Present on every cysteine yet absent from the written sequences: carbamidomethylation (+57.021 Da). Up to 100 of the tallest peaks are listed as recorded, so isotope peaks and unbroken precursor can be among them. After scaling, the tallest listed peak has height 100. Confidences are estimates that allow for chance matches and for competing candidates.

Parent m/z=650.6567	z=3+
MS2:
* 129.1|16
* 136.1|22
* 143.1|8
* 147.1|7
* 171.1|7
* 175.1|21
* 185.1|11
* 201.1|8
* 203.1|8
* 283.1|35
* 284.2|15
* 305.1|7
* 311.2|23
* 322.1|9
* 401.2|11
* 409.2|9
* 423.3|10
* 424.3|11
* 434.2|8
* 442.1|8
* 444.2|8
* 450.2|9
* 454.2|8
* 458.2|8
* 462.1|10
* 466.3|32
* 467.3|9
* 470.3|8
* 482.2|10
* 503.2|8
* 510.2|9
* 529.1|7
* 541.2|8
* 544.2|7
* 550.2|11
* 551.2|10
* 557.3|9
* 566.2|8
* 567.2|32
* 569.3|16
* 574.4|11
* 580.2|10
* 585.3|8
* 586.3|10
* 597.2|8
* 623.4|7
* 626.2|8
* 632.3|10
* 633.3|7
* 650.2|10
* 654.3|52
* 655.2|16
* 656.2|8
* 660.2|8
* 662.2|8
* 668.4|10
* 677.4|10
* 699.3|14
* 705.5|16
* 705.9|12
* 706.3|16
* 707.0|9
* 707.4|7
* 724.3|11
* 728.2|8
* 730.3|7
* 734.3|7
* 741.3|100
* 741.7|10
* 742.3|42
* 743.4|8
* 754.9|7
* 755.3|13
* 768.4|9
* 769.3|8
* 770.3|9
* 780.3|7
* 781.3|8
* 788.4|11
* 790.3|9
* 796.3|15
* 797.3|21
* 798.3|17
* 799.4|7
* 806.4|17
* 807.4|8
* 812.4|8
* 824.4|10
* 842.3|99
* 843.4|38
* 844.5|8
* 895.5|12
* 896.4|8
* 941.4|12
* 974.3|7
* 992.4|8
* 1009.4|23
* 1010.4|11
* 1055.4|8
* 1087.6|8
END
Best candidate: YFIKDEVNVTSSTGSFR (high, 99%)
Chemical formula: C87H132N22O29
Monoisotopic mass: 1948.9531 Da
Precursor error: -2.5 ppm
Share of listed intensity explained: 45%
Backbone bonds with an ion: 13 of 16
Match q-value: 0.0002
Protein match: Carbohydrate-selective porin OprB (Tery_4466, Q10WC1)
Position in protein: 331-347
Taxon: Trichodesmium erythraeum
Order not fixed by the main ion series: Y1-F2, K4-E6
Peaks accounted for: {"136.1": "imm. Y", "175.1": "y1", "283.1": "a2", "305.1": "y2-NH3", "311.2": "b2", "322.1": "y2", "409.2": "y3", "424.3": "b3", "466.3": "y4", "467.3": "y4 iso1", "550.2": "y5-NH3", "567.2": "y5", "654.3": "y6", "655.2": "y6 iso1", "741.3": "y7", "796.3": "b6", "842.3": "y8", "843.4": "y8 iso1", "895.5": "b7", "896.4": "b7 iso1", "941.4": "y9", "992.4": "b8-NH3", "1009.4": "b8", "1010.4": "b8 iso1", "1055.4": "y10"}

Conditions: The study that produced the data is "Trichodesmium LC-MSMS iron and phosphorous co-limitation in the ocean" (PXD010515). Origin (species): Trichodesmium erythraeum IMS101. The sample: strain: IMS101. Proteins were digested with trypsin. Spectrometer: Orbitrap Fusion. Fragment masses are of low resolution, good to about 0.5 m/z.